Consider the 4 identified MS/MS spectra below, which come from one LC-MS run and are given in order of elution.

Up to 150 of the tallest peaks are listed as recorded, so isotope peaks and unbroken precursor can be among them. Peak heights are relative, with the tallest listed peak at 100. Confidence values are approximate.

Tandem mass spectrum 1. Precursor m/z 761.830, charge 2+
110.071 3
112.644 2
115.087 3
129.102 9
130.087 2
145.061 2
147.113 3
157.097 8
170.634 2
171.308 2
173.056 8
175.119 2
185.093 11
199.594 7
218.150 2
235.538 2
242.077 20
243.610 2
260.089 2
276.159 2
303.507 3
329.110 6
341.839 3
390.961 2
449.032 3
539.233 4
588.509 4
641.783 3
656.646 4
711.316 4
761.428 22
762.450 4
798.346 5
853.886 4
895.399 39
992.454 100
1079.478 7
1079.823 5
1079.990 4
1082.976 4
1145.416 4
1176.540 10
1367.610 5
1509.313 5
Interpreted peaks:
147.11  y1 +K
539.23  y4 +TC(cam)M
711.32  y6 +TA
798.35  y7 +S
895.40  y8 +P
992.45  y9 +P
1079.48  y10 +S
1176.54  y11 +P
173.06  b2 +DG
260.09  b3 +S
129.10  y1-H2O
130.09  y1-NH3
242.08  b3-H2O
329.11  b4-H2O
145.06  a2
157.10  internal-SP-CO
185.09  internal-SP
Possible identities:
#1 DGSSPSPPSTATC(cam)MK - 99%
Calculated monoisotopic mass: 1521.6439 Da
Protein match: Glycogen debranching enzyme (A0A3Q0KC14)
Measured neutral mass: 1521.645 Da

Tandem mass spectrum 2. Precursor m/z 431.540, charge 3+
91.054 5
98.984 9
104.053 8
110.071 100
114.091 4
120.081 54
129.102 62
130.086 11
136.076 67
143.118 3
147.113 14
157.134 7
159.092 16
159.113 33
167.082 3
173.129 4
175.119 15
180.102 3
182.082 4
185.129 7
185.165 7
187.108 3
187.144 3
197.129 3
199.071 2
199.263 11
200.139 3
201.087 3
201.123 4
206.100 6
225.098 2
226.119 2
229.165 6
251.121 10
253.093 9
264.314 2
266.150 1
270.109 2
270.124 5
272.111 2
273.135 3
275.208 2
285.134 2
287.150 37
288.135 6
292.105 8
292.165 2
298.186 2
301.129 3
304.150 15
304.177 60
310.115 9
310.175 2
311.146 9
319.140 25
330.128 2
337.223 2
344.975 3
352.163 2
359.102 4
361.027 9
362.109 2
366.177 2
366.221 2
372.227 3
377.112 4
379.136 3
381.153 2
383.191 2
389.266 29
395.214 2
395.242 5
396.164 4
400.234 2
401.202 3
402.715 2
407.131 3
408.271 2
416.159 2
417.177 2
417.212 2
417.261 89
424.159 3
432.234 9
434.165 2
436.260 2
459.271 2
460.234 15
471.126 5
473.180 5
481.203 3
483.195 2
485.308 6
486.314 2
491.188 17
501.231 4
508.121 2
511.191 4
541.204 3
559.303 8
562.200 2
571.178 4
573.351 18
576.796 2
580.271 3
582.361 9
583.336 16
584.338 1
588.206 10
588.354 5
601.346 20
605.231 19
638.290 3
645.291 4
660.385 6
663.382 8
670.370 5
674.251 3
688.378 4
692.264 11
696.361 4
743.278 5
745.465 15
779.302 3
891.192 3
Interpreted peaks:
182.08  y1 +Y
319.14  y2 +H
434.17  y3 +D
491.19  y4 +G
605.23  y5 +N
692.26  y6 +S
779.30  y7 +S
304.18  b2 +FR
417.26  b3 +L
601.35  b5 +PS
688.38  b6 +S
301.13  y2-H2O
416.16  y3-H2O
473.18  y4-H2O
588.21  y5-NH3
674.25  y6-H2O
287.15  b2-NH3
400.23  b3-NH3
583.34  b5-H2O
670.37  b6-H2O
389.27  a3
573.35  a5
660.39  a6
225.10  internal-DH-CO
253.09  internal-DH
310.12  internal-GDH
424.16  internal-NGDH
110.07  Imm-H
120.08  Imm-F
136.08  Imm-Y
584.34  b5-H2O isotope
Possible identities:
#1 FRLPSSNGDHY - 99%
Calculated monoisotopic mass: 1291.5945 Da
Protein match: Putative chloride intracellular channel (G4VGU2)
Measured neutral mass: 1291.598 Da

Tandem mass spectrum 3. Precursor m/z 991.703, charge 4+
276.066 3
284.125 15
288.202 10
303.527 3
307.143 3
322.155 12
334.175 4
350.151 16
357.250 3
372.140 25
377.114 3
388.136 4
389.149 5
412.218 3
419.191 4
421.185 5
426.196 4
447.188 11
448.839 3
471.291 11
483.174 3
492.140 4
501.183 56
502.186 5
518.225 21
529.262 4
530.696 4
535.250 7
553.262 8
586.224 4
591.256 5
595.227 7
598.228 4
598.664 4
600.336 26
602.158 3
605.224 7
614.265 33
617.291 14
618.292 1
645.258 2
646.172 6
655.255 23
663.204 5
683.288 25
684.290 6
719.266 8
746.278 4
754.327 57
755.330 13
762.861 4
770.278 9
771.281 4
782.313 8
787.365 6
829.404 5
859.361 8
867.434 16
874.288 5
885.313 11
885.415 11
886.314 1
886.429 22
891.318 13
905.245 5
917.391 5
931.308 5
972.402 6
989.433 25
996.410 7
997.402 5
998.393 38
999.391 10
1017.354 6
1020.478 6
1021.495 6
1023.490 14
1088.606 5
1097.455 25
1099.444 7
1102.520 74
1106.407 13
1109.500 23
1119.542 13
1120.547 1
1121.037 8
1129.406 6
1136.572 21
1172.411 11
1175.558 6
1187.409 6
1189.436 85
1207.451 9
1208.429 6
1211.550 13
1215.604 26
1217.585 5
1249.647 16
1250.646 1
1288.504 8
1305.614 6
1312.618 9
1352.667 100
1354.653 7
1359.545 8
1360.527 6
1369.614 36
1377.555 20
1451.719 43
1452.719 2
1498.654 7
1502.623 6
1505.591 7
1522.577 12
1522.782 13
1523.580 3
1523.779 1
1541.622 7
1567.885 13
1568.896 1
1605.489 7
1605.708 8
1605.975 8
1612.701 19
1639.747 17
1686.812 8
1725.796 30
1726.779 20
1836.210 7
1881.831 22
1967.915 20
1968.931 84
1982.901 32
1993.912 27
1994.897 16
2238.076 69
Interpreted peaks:
357.25  y3 +IPK
471.29  y4 +N
600.34  y5 +E
829.40  y7 +ND
989.43  y8 +C(cam)
1102.52  y9 +L
1215.60  y10 +I
1352.67  y11 +H
1451.72  y12 +V
1522.78  y13 +A
1968.93  y17
2238.08  y20 +PTA
1119.54  y20^2+
389.15  b3 +IDC(cam)
605.22  b5 +TD
719.27  b6 +N
891.32  b8 +GD
1106.41  b11 +GSA
1207.45  b12 +T
1377.56  b14 +VA
972.40  y8-NH3
874.29  b8-NH3
931.31  b9-NH3
1017.35  b10-H2O
1189.44  b12-H2O
1288.50  b13-H2O
1359.55  b14-H2O
1360.53  b14-NH3
276.07  internal-DC(cam)
284.13  internal-PGE
322.16  internal-YW-CO
334.18  internal-VAY
350.15  internal-YW
377.11  internal-DC(cam)T
421.19  internal-AYW
447.19  internal-PGEY
492.14  internal-DC(cam)TD
518.23  internal-PGEYA
553.26  internal-PTAPGE
617.29  internal-PGEYAV
618.29  internal-PGEYAV isotope
1452.72  y12 isotope
1523.78  y13 isotope
Possible identities:
#1 IDC(cam)TDNGDGSATVAYWPTAPGEYAVHILC(cam)NDENIPK - 99%
Calculated monoisotopic mass: 3962.7727 Da
Measured neutral mass: 3962.783 Da

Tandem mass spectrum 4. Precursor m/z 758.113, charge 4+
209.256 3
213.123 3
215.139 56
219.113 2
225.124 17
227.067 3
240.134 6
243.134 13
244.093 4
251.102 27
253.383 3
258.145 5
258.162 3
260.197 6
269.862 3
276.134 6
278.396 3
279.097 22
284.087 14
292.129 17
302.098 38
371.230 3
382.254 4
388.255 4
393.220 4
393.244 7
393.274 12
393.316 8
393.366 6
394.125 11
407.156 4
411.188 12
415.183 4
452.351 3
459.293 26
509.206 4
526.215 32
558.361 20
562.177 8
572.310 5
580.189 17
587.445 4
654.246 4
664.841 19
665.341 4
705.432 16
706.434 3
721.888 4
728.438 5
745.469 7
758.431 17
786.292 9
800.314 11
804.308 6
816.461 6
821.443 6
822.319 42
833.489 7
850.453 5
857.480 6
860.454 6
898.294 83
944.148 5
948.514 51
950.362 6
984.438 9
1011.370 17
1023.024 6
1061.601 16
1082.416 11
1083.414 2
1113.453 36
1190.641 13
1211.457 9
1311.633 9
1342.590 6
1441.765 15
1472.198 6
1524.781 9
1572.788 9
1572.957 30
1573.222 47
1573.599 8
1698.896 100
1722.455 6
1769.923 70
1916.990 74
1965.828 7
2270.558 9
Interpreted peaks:
745.47  y6
664.84  y11^2+
1441.77  y12 +L
821.44  y14^2+ +SL
1698.90  y15 +G
1769.92  y16 +A
1916.99  y17 +F
1023.02  y18^2+ +Q
243.13  b2 +EL
822.32  b7
1113.45  b9 +YQ
728.44  y6-NH3
857.48  y7-NH3
1311.63  y11-NH3
225.12  b2-H2O
411.19  b4-H2O
526.22  b5-H2O
804.31  b7-H2O
215.14  a2
219.11  internal-FA
240.13  internal-GSL-H2O
251.10  internal-DY-CO
258.15  internal-GSL
276.13  internal-QF
279.10  internal-DY
284.09  internal-GED-H2O
292.13  internal-YQ
302.10  internal-GED
371.23  internal-GSLL
394.13  internal-DYD
407.16  internal-DYQ
415.18  internal-LGED
665.34  y11^2+ isotope
Possible identities:
#1 ELGEDYDYQFAGSLLGEMHEISTLRR - 90%
Calculated monoisotopic mass: 3028.4237 Da
Measured neutral mass: 3028.423 Da

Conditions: The sample was sourced from Schistosoma mansoni. Sample conditions: material: esophageal fragment; time: adult, 45 days after mouse infection. The digest was prepared with trypsin.